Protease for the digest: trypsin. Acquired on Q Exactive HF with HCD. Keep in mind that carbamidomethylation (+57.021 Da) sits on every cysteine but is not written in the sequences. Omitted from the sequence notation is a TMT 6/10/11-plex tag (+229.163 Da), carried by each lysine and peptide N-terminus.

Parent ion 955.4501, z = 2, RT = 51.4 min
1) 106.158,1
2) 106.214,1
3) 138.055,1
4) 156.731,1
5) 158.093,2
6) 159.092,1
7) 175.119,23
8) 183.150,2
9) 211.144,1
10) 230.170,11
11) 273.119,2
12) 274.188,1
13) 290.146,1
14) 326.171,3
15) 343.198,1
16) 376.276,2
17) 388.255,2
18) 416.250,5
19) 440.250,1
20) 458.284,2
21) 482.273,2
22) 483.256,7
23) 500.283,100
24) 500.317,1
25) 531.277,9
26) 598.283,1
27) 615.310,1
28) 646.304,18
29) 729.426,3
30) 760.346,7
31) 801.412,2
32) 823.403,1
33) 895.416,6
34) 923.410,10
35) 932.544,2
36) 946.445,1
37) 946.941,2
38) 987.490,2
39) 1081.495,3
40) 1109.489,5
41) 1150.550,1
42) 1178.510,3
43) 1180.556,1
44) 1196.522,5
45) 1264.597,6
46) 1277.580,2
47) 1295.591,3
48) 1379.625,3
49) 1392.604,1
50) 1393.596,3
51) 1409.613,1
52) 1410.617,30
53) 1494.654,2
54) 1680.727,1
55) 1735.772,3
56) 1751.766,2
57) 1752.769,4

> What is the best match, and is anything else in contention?
WDDNYWSVDPLDR
Conf.: near certain

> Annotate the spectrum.
y_1 at 175.119, y_2 at 290.146, y_4 at 500.283, y_5 at 615.310, y_7 at 801.412, y_8 at 987.490, y_9 at 1150.550, y_10 at 1264.597, y_11 at 1379.625, y_12 at 1494.654, b_1 at 416.250, b_2 at 531.277, b_3 at 646.304, b_4 at 760.346, b_5 at 923.410, b_6 at 1109.489, b_7 at 1196.522, b_8 at 1295.591, b_9 at 1410.617, b_12 at 1735.772, y_1-17 at 158.093, y_2-17 at 273.119, y_4-18 at 482.273, y_4-17 at 483.256, y_5-17 at 598.283, b_7-18 at 1178.510, b_8-18 at 1277.580, b_9-18 at 1392.604, b_9-17 at 1393.596, a_1 at 388.255, a_5 at 895.416, a_6 at 1081.495, precursor-18^2 at 946.445, precursor-17^2 at 946.941, internal PL-28 at 183.150, internal PL at 211.144, internal DPL at 326.171, immonium W at 159.092, whole tag at 230.170

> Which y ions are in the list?
y1, y2, y4, y5, y7, y8, y9, y10, y11 and y12.

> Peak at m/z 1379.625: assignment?
It is y_11 at m/z 1379.625: the last 11 residues (DNYWSVDPLDR), charge 1+.

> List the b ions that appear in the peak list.
b1, b2, b3, b4, b5, b6, b7, b8, b9 and b12.